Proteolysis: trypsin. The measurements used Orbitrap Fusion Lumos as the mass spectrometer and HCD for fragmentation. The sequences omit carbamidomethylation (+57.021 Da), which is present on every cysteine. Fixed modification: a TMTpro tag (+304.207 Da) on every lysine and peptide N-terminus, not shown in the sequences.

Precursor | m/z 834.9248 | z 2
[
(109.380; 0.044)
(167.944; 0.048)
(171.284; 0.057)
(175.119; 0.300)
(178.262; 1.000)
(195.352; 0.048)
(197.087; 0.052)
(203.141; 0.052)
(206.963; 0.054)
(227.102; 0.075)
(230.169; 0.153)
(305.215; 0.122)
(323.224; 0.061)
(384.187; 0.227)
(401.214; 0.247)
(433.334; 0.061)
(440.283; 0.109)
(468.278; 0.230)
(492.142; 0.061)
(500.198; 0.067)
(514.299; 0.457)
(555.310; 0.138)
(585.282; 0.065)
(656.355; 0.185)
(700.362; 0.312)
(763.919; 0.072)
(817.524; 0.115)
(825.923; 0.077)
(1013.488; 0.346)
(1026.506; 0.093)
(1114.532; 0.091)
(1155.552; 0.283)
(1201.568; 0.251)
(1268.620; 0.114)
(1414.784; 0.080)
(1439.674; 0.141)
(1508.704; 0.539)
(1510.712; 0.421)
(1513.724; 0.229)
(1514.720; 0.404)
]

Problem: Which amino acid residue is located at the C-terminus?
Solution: That is arginine (R).

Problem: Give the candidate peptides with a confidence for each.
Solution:
1) YSTPSEGEIPER (99%)

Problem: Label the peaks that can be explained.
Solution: 175.119 = y(1), 227.102 = int. PE, 305.215 = tag ion, 384.187 = y(3)-NH3, 401.214 = y(3), 440.283 = a(1), 468.278 = b(1), 500.198 = int. PSEGE, 514.299 = y(4), 555.310 = b(2), 656.355 = b(3), 700.362 = y(6), 825.923 = precursor-H2O²⁺, 1013.488 = y(9), 1026.506 = b(7), 1114.532 = y(10), 1155.552 = b(8), 1201.568 = y(11)

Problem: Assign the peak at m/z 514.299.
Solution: Ion y(4) is the peak at m/z 514.299: the last 4 residues (IPER), charge 1+.

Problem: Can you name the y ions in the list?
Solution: y1, y3, y4, y6, y9, y10 and y11.

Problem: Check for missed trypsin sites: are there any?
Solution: No missed cleavages.

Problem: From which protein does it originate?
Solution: Isoform 3 of Titin (Ttn, A2ASS6-3), residues 4921 to 4932.